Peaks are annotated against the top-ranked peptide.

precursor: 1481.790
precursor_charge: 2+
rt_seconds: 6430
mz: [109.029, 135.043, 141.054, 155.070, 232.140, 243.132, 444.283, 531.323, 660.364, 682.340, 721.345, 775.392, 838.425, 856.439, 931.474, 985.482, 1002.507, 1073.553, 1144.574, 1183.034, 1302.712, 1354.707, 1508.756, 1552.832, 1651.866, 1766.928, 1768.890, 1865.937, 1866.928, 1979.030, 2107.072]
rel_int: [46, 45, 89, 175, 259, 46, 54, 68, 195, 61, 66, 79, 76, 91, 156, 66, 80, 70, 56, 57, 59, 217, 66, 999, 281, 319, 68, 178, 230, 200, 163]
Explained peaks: 232.140 = y2, 243.132 = b2, 531.323 = y5, 660.364 = y6, 682.340 = b7-18, 775.392 = y7, 838.425 = b9-18, 856.439 = b9, 931.474 = y9, 985.482 = y10-17, 1002.507 = y10, 1073.553 = y11, 1144.574 = y12, 1354.707 = y14, 1552.832 = y16, 1766.928 = y18
Putative peptide: ELLDGATGVQLVDVPTPLAAAGVDESLVGR
ID confidence: fairly high, 90%
Bond coverage: 13 of 29
Precursor neutral mass: 2961.565 Da
Order taken from the database: E1-L2, L3-V9, Q10-V12, D13-V14, P15-T16, P17-L18, G22-V23, S26-V28, G29-R30

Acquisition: Recorded for this sample: organism: Mycobacterium smegmatis; material: cell lysate immunoprecipitate; treatment: anti-FLAG pull-down; time: 12 h growth. Digestion enzyme: trypsin. The measurements used orbitrap as the mass spectrometer and HCD for fragmentation.